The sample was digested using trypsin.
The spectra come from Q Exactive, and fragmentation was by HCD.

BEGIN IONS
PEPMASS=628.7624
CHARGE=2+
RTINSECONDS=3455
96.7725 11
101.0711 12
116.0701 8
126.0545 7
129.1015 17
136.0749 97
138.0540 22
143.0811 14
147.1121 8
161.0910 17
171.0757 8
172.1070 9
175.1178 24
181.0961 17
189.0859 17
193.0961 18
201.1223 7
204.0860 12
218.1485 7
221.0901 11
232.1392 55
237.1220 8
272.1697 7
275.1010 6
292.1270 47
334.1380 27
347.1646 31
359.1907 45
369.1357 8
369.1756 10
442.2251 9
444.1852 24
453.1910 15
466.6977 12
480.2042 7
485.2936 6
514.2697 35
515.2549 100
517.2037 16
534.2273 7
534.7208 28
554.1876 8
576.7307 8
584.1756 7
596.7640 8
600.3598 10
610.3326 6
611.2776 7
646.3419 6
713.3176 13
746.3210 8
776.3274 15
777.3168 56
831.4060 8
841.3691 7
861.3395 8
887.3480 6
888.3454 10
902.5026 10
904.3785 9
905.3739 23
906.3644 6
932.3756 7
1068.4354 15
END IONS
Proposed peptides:
  STYQM[Oxidation]DPAN[Deamidated]GR, 0.99
Modified residues: oxidation on M5 and deamidation on N9; Calculated mass: 1255.5139 Da; Precursor mass error: -2.9 ppm; Backbone bonds with an ion: 7 of 10; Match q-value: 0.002; Residues the ladder does not order: S1-T2, M5-D6, P7-A8
Assignments: 175.1178 y1 | 232.1392 y2 | 347.1646 y3 | 515.2549 y5 | 777.3168 y7 | 905.3739 y8 | 453.1910 y8++ | 1068.4354 y9 | 534.7208 y9++ | 189.0859 b2 | 480.2042 b4 | 713.3176 y7-CH4SO | 841.3691 y8-CH4SO | 888.3454 y8-NH3 | 444.1852 y8-H2O++ | 576.7307 y10-NH3++ | 171.0757 b2-H2O | 334.1380 b3-H2O | 161.0910 a2 | 596.7640 p-CH4SO++ | 292.1270 int YQ | 554.1876 int YQM[Oxidation]D | 101.0711 imm. Q | 136.0749 imm. Y